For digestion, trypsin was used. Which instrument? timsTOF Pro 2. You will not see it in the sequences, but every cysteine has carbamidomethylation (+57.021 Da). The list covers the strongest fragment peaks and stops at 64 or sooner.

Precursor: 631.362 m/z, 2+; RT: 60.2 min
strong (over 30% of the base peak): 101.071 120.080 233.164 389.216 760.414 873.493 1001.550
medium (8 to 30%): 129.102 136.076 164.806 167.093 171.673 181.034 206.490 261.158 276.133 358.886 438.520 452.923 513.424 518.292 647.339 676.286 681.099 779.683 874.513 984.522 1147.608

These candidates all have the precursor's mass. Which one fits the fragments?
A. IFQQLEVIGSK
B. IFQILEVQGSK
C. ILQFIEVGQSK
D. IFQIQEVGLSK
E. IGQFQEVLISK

Choice B, IFQILEVQGSK.

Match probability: 0.99
Fragment assignments:
Q immonium 101.071
F immonium 120.080
y1-H2O 129.102
a2 233.164
b2 261.158
int. FQ 276.133
b3 389.216
y5 518.292
y6 647.339
y7 760.414
y8 873.493
y9-NH3 984.522
y9 1001.550